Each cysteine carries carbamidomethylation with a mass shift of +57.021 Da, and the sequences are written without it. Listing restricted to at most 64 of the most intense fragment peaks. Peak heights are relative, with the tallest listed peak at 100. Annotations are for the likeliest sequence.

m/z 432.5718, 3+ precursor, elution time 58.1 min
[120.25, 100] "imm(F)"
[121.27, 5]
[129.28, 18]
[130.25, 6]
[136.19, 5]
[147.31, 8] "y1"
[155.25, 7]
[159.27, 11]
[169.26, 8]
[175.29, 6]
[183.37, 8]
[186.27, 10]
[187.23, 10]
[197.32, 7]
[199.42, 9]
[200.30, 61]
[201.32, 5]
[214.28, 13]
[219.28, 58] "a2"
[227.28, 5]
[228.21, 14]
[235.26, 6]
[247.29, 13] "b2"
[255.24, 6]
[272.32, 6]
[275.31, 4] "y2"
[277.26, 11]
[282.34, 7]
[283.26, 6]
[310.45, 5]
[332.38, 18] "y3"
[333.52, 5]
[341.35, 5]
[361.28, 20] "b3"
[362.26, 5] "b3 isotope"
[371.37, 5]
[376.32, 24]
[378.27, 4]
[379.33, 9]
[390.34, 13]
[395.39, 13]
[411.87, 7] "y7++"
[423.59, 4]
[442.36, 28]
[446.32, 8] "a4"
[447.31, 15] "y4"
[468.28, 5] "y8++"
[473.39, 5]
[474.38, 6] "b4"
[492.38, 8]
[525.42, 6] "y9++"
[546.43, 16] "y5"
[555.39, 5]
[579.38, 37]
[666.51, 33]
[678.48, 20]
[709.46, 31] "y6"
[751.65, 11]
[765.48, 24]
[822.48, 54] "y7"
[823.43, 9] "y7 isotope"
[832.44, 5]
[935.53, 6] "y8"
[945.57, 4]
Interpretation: FVNILM[+31.9898]VDGKK
Chance of being right: 0.90
Other possibilities: -
Mods: dioxidation on M6 | Calculated mass: 1294.6955 Da | Precursor mass error: -1.5 ppm | Neutral mass: 1294.694 Da | Order not shown by the fragments: F1-V2

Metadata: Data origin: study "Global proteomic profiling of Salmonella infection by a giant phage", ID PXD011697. Material from Salmonella phage SPN3US was analysed. Sample details: material: cells; medium: M9CA medium with glucose. Protease used: trypsin. Spectra were acquired on Orbitrap Fusion Lumos. Fragment tolerance: 0.5 m/z.